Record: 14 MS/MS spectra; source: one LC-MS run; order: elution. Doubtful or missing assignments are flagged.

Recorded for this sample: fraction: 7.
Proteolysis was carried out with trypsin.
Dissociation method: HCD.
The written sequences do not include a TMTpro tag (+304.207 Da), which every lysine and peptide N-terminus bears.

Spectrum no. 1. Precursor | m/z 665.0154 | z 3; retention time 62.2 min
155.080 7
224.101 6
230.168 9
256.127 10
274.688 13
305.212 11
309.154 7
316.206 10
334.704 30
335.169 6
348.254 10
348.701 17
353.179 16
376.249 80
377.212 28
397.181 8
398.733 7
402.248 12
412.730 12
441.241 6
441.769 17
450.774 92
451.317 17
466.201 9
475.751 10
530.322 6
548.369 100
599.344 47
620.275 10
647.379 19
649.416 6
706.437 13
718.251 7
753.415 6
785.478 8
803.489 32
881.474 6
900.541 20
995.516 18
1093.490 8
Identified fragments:
- y1 +K, 451.317
- y2 +P, 548.369
- y2++, 274.688
- y3 +T, 649.416
- y4 +G, 706.437
- y5 +P, 803.489
- y5++, 402.248
- y6 +P, 900.541
- y6++, 450.774
- b1 +A, 376.249
- b3 +PG, 530.322
- b9, 1093.490
- y3-H2O++, 316.206
- y5-H2O, 785.478
- y6-H2O++, 441.769
- b4-H3PO4, 599.344
- b6-H3PO4, 753.415
- b8-H3PO4, 881.474
- b9-H3PO4, 995.516
- a1, 348.254
- internal PG, 155.080
- internal PGT, 256.127
- internal NPP, 309.154
- internal PPGT, 353.179
- internal PGAGN, 397.181
- intact tag, 305.212
Candidate sequences:
1. APGS[Phospho]PGAGNPPGTPK, probability 98%
Chemical formula: C72[13C]14H140N19[15N]4O28P; Calculated monoisotopic mass: 1992.0327 Da; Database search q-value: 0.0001; Neutral mass: 1992.024 Da; Order not fixed by the main ion series: P2-G3, S4-N9

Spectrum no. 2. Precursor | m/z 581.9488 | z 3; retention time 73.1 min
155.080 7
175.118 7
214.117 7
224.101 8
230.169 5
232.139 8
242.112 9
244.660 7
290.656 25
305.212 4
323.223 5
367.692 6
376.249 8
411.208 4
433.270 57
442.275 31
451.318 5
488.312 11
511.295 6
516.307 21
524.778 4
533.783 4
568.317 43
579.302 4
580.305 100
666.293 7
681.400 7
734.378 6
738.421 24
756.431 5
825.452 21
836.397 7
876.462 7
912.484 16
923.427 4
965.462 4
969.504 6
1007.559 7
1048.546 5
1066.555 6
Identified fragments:
- y1 +R, 175.118
- y2 +G, 232.139
- y4 +PL, 442.275
- y6 +GS[Phospho], 666.293
- y8 +GL, 836.397
- y9 +S, 923.427
- b1 +A, 376.249
- b2 +G, 433.270
- b3 +M[Oxidation], 580.305
- b5 +PG, 734.378
- b8 +SSG, 965.462
- y5-H3PO4, 511.295
- y6-H3PO4, 568.317
- y7-H3PO4, 681.400
- y8-H3PO4, 738.421
- y9-H3PO4, 825.452
- y10-H3PO4, 912.484
- y11-H3PO4, 969.504
- y12-H3PO4, 1066.555
- y12-H3PO4++, 533.783
- b3-CH4SO, 516.307
- internal PG, 155.080
- internal PGS-H2O, 224.101
- internal PGS, 242.112
- intact tag, 305.212
Candidate sequences:
1. AGM[Oxidation]PGSSGLGS[Phospho]PLGR, probability 99%
Chemical formula: C63[13C]7H120N19[15N]2O26PS; Calculated monoisotopic mass: 1742.8347 Da; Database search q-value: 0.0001; Neutral mass: 1742.825 Da; Order not fixed by the main ion series: P4-G5, G10-S11, P12-L13

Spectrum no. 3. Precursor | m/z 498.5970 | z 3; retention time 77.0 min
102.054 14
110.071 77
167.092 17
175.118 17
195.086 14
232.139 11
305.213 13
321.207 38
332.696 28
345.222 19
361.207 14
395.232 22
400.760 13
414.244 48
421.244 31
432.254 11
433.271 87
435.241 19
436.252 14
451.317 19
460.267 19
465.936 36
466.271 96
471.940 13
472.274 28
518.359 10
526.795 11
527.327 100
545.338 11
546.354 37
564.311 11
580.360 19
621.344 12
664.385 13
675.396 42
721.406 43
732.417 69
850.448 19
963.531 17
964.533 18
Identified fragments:
- y1 +R, 175.118
- y2 +G, 232.139
- y3 +L, 345.222
- b1 +Q, 433.271
- b2 +L, 546.354
- b3 +E, 675.396
- b4 +G, 732.417
- b5++ +H, 435.241
- y4-H3PO4, 414.244
- y5-H3PO4, 527.327
- y6-H3PO4, 664.385
- y6-H3PO4++, 332.696
- y7-H3PO4, 721.406
- y7-H3PO4++, 361.207
- y8-H3PO4, 850.448
- y9-H3PO4, 963.531
- a2, 518.359
- p-H3PO4+++, 465.936
- internal GH-CO, 167.092
- internal GH, 195.086
- E immonium, 102.054
- H immonium, 110.071
- intact tag, 305.213
- y9-H3PO4 M+1, 964.533
Candidate sequences:
1. QLEGHLS[Phospho]LGR, probability 98%
Chemical formula: C55[13C]7H106N17[15N]2O21P; Calculated monoisotopic mass: 1492.7724 Da; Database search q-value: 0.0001; Neutral mass: 1492.769 Da; Order not fixed by the main ion series: L6-S7

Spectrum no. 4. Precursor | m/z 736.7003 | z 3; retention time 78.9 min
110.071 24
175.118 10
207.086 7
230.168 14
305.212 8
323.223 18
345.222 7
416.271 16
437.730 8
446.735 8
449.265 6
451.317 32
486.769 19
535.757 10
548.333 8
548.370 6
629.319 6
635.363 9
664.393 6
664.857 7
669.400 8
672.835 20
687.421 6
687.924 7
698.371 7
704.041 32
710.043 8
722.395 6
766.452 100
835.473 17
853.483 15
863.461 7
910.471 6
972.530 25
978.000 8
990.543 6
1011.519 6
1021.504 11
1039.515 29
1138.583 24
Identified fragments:
- y1 +R, 175.118
- y3 +GL, 345.222
- y6 +PNI, 669.400
- y7 +P, 766.452
- y9++ +HS[Phospho], 535.757
- b2 +GS, 449.265
- b3 +V, 548.333
- b4 +S, 635.363
- b5 +S, 722.395
- b7 +TS, 910.471
- b8 +E, 1039.515
- b9 +V, 1138.583
- y8-H3PO4, 835.473
- y9-H3PO4, 972.530
- y9-H3PO4++, 486.769
- b8-H2O, 1021.504
- b10-H2O++, 629.319
- b11-H3PO4++, 672.835
- a8, 1011.519
- p-H3PO4+++, 704.041
- H immonium, 110.071
- intact tag, 305.212
Candidate sequences:
1. GSVSSTSEVHS[Phospho]PPNIGLR, probability 99%
Chemical formula: C84[13C]7H152N25[15N]2O34P; Calculated monoisotopic mass: 2207.0908 Da; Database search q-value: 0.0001; Neutral mass: 2207.079 Da; Order not fixed by the main ion series: G1-S2, T6-S7, H10-S11, P13-I15, G16-L17

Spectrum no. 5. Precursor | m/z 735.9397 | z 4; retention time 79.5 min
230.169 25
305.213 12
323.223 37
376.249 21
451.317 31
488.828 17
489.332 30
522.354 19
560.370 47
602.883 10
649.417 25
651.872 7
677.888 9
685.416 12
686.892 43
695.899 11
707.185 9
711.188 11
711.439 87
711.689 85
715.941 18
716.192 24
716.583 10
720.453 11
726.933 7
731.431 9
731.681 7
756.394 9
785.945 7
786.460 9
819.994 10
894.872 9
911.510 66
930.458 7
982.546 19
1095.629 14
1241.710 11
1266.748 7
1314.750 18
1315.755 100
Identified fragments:
- y1 +K, 451.317
- y3 +PT, 649.417
- y9++, 819.994
- b5++, 651.872
- b3-H3PO4++, 488.828
- b5-H3PO4++, 602.883
- p-H3PO4++++, 711.439
- p-H2O++++, 731.431
- p-NH3++++, 731.681
- intact tag, 305.213
- p-H3PO4++++ M+1, 711.689
Candidate sequences:
1. RKT[Phospho]LDTEVVEKPTK, probability 40%
Neutral mass: 2939.730 Da

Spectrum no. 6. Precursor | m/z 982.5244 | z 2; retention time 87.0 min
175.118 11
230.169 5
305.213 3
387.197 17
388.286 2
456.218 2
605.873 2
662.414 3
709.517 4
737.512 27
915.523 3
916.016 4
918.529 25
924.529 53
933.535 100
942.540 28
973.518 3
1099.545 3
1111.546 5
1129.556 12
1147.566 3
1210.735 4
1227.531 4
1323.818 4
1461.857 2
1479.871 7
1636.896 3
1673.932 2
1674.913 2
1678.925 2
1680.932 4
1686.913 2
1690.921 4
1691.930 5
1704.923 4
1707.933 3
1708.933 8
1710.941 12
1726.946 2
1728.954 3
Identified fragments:
- y1 +R, 175.118
- y3 +PD, 387.197
- y10, 1227.531
- b1 +K, 737.512
- b5, 1210.735
- b5++, 605.873
- b6 +L, 1323.818
- b6++, 662.414
- b9 +SS[Phospho]P, 1674.913
- y4-H3PO4, 456.218
- y10-H3PO4, 1129.556
- b8-H3PO4, 1479.871
- a1, 709.517
- p-H3PO4++, 933.535
- p-H2O++, 973.518
- intact tag, 305.213
Candidate sequences:
1. KPTFQLSS[Phospho]PDR, probability 95%
Chemical formula: C72[13C]14H141N18[15N]4O27P; Calculated monoisotopic mass: 1963.0425 Da; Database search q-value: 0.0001; Neutral mass: 1963.034 Da; Order not fixed by the main ion series: P2-Q5, S7-S8

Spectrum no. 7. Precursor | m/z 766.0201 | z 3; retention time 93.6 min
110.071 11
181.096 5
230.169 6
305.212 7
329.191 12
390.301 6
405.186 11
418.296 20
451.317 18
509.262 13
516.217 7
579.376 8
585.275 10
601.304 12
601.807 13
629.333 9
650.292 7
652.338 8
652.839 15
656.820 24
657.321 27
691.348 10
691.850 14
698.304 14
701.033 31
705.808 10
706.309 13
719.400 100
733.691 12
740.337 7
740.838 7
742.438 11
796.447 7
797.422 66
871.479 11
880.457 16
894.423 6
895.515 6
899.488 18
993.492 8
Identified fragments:
- y3 +PGR, 329.191
- y7, 629.333
- y9 +PA, 797.422
- y13++, 650.292
- b1 +I, 418.296
- b3 +WD, 719.400
- y10-H3PO4, 880.457
- y11-H3PO4++, 509.262
- y13-H3PO4++, 601.304
- y15-H3PO4++, 740.337
- b5-H3PO4, 899.488
- a1, 390.301
- H immonium, 110.071
- intact tag, 305.212
- y13-H3PO4++ M+1, 601.807
- y15-H3PO4++ M+1, 740.838
Candidate sequences:
1. IWDPT[Phospho]PSHT[Phospho]PAGAATPGR, probability 90%
Chemical formula: C89[13C]7H149N25[15N]2O34P2; Calculated monoisotopic mass: 2295.0411 Da; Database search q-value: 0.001; Neutral mass: 2295.038 Da; Order not fixed by the main ion series: W2-D3, P4-T5, P6-T9, P10-A11, G12-T15, P16-R18

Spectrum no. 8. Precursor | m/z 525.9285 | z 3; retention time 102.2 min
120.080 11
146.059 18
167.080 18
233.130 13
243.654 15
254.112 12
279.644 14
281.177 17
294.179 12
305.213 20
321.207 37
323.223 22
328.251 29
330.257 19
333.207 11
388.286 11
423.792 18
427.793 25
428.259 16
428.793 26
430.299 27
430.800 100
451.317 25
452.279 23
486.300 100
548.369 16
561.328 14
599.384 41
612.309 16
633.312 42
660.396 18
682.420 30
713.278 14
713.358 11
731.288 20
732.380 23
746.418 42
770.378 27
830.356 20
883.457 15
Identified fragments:
- y4, 486.300
- y4++, 243.654
- y5 +L, 599.384
- y6 +M[Oxidation], 746.418
- b4, 731.288
- b5 +V, 830.356
- y6-CH4SO, 682.420
- b4-H3PO4, 633.312
- b4-H2O, 713.278
- b5-H3PO4, 732.380
- intact tag, 305.213
Candidate sequences:
1. S[Phospho]DSGVM[Oxidation]LPTLR, probability 60%
2. SDS[Phospho]GVM[Oxidation]LPTLR, probability 5%
Neutral mass: 1574.764 Da

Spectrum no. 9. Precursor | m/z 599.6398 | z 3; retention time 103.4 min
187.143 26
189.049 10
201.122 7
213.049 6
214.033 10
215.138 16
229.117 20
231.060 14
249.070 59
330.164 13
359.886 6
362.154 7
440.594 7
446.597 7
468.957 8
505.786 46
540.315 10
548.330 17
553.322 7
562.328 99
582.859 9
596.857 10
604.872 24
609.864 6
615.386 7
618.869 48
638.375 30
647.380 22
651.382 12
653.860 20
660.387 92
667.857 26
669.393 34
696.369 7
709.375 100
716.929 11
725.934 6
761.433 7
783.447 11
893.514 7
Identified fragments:
- y2 +DD, 249.070
- y3 +L, 362.154
- b3 +GPR, 615.386
- b9++, 667.857
- y2-H2O, 231.060
- b7-H3PO4++, 505.786
- b8-H3PO4++, 562.328
- b9-H3PO4++, 618.869
- b10-H3PO4++, 669.393
- b10-H2O++, 709.375
- b11-H3PO4++, 725.934
- b12-H3PO4++, 783.447
- internal LT-CO, 187.143
- internal LD-CO, 201.122
- internal LT, 215.138
- internal LD, 229.117
- internal TLD, 330.164
Candidate sequences:
1. GPRPQTS[Phospho]LLTLDD, probability 75%
2. GPRPQT[Phospho]SLLTLDD, probability 25%
Neutral mass: 1795.898 Da

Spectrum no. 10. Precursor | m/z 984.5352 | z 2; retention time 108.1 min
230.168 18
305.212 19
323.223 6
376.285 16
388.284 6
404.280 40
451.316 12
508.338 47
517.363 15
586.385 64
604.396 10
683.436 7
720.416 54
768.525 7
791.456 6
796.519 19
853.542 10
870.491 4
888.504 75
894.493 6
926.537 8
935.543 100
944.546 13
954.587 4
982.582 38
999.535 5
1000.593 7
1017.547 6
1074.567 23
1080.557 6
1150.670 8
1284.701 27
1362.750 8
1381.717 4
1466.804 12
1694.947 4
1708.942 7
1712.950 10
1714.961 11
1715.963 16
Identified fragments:
- y1 +K, 451.316
- y2 +G, 508.338
- y4 +PD, 720.416
- y5 +A, 791.456
- y6 +P, 888.504
- y7 +E, 1017.547
- y8 +G, 1074.567
- y10 +PI, 1284.701
- b1 +V, 404.280
- b2 +L, 517.363
- b5 +S[Phospho]PI, 894.493
- b7 +GE, 1080.557
- y6-H2O, 870.491
- y7-H2O, 999.535
- y12-H3PO4, 1466.804
- b3-H3PO4, 586.385
- b4-H3PO4, 683.436
- b5-H3PO4, 796.519
- b6-H3PO4, 853.542
- b7-H3PO4, 982.582
- b9-H3PO4, 1150.670
- b11-H3PO4, 1362.750
- a1, 376.285
- p-H3PO4++, 935.543
- intact tag, 305.212
Candidate sequences:
1. VLS[Phospho]PIGEPAPDGK, probability 99%
Chemical formula: C73[13C]14H145N16[15N]4O28P; Calculated monoisotopic mass: 1967.0626 Da; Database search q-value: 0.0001; Neutral mass: 1967.056 Da; Order not fixed by the main ion series: P4-I5, P10-D11

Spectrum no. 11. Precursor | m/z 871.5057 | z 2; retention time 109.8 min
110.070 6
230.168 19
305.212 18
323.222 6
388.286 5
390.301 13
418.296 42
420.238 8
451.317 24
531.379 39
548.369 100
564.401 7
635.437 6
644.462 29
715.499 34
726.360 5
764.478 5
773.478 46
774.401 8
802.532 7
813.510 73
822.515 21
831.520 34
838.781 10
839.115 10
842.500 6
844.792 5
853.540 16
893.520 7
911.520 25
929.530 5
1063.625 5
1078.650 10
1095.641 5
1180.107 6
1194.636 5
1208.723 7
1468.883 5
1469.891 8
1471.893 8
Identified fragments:
- y1 +K, 451.317
- y2 +P, 548.369
- y4 +PQ, 773.478
- b1 +L, 418.296
- b2 +I, 531.379
- b3 +L, 644.462
- b4 +A, 715.499
- b5 +S, 802.532
- b8 +S[Phospho]PQ, 1194.636
- y5-H3PO4, 842.500
- y6-H3PO4, 929.530
- a1, 390.301
- p-H3PO4++, 822.515
- intact tag, 305.212
Candidate sequences:
1. LILASS[Phospho]PQPK, probability 99%
Chemical formula: C64[13C]14H135N14[15N]4O23P; Calculated monoisotopic mass: 1741.0036 Da; Neutral mass: 1740.997 Da; Order not fixed by the main ion series: P7-Q8

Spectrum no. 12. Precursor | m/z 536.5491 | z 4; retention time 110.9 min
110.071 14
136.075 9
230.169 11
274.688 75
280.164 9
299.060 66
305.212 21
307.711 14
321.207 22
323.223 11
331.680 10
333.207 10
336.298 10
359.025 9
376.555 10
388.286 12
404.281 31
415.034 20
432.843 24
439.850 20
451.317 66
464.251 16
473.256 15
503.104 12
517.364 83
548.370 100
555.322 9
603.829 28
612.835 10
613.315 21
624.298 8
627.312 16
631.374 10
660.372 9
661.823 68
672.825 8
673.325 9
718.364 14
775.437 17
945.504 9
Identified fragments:
- y1 +K, 451.317
- y2 +P, 548.370
- y2++, 274.688
- b3++ +HYG, 331.680
- b4 +I, 775.437
- b8++, 627.312
- b6-H3PO4, 945.504
- b6-H3PO4++, 473.256
- b9-H2O++, 661.823
- b10-H2O++, 718.364
- H immonium, 110.071
- Y immonium, 136.075
- intact tag, 305.212
Candidate sequences:
1. HYGITS[Phospho]PISLAAPK, probability 70%
2. HYGIT[Phospho]SPISLAAPK, probability 10%
Neutral mass: 2142.167 Da

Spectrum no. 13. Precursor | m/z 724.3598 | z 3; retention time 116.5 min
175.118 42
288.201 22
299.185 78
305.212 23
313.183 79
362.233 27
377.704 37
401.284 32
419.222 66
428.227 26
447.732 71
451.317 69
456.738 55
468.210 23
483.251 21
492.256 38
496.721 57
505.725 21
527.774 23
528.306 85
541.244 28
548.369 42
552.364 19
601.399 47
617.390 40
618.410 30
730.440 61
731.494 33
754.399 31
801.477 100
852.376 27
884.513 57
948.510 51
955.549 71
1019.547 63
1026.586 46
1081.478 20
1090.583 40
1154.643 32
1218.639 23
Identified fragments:
- y1 +R, 175.118
- y2 +I, 288.201
- y3 +I, 401.284
- y5 +SI, 601.399
- y6 +E, 730.440
- y7 +A, 801.477
- y8 +M[Oxidation], 948.510
- y9 +A, 1019.547
- y10 +A, 1090.583
- y12 +GA, 1218.639
- b1 +G, 362.233
- b5, 852.376
- b8 +TGA, 1081.478
- y8-CH4SO, 884.513
- y9-CH4SO, 955.549
- y10-CH4SO, 1026.586
- y12-CH4SO, 1154.643
- b3-H3PO4, 528.306
- b5-H3PO4, 754.399
- intact tag, 305.212
Candidate sequences:
1. GPS[Phospho]PETGAAAM[Oxidation]AESIIIR, probability 98%
Chemical formula: C83[13C]7H153N22[15N]2O33PS; Calculated monoisotopic mass: 2170.0666 Da; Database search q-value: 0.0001; Neutral mass: 2170.058 Da; Order not fixed by the main ion series: P2-E5, G7-A8, S14-I15

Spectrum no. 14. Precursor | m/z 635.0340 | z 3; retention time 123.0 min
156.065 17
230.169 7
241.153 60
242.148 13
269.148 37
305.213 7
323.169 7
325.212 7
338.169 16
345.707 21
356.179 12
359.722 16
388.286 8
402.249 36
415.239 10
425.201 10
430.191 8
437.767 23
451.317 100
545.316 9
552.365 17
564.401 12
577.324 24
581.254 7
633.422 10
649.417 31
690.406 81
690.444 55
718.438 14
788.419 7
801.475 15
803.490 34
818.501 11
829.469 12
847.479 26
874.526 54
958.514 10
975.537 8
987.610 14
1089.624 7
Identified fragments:
- y1 +K, 451.317
- y2 +L, 564.401
- y4 +GS[Phospho], 788.419
- b3 +NSA, 577.324
- b4 +L, 690.406
- b5 +I, 803.490
- b6 +A, 874.526
- b7 +L, 987.610
- y3-H3PO4, 633.422
- y4-H3PO4, 690.444
- y5-H3PO4, 818.501
- internal LQ, 242.148
- intact tag, 305.213
Candidate sequences:
1. NSALIALQGS[Phospho]LK, probability 50%
2. NSALLALQGS[Phospho]LK, probability 50%
Neutral mass: 1902.080 Da